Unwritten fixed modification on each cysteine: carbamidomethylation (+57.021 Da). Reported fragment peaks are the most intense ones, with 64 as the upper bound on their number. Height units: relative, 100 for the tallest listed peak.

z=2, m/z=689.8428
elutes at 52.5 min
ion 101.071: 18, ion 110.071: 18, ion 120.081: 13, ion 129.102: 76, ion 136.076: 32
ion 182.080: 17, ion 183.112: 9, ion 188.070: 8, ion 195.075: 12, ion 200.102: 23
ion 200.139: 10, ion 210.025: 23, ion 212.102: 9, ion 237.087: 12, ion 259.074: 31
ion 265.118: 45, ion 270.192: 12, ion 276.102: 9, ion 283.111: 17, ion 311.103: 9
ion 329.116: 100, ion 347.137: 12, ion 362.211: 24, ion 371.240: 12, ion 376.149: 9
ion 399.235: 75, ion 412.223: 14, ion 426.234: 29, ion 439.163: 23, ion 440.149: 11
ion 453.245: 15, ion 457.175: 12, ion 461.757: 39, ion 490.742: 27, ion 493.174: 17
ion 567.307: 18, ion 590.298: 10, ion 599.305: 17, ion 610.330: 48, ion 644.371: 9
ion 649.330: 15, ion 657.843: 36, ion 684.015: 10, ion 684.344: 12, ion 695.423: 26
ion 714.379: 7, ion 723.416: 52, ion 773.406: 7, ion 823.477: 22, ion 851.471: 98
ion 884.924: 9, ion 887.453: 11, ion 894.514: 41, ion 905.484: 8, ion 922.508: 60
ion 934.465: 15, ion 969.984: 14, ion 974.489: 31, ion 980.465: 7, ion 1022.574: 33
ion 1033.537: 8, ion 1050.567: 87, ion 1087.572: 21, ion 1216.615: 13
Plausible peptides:
  RLEPNLQAQM[Oxidation]Y [0.99]
Calculated mass: 1377.6711 Da
Error: -0.0 ppm
Explained intensity: 68%
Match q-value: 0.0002
Source protein: AP-2 complex subunit alpha-2 (AP2A2, O94973)
Location: 906-916
Protein's organism: Homo sapiens
Order not shown by the fragments: R1-L2, P4-N5
Marked peaks: 101.071 imm. Q | 136.076 imm. Y | 182.080 y1 | 200.102 internal QA | 212.102 internal PN | 265.118 y2-CH4SO | 270.192 b2 | 276.102 internal QM[Oxidation] | 311.103 y2-H2O | 329.116 y2 | 347.137 internal AQM[Oxidation] | 362.211 b6^2 | 371.240 a3 | 399.235 b3 | 426.234 b7^2 | 439.163 y3-H2O | 440.149 y3-NH3 | 453.245 b8-NH3^2 | 457.175 y3 | 461.757 b8^2 | 590.298 b10-H2O^2 | 599.305 b10^2 | 610.330 b5 | 657.843 precursor-CH4SO^2 | 695.423 a6 | 723.416 b6 | 823.477 a7 | 851.471 b7 | 894.514 a8 | 905.484 b8-NH3 | 922.508 b8 | 1022.574 a9 | 1033.537 b9-NH3 | 1050.567 b9

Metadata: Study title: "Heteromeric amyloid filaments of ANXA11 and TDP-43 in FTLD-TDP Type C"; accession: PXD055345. The sample analysed here came from Homo sapiens. Digestion protease: chymotrypsin. Mass spectrometer Q Exactive Plus, fragmentation HCD.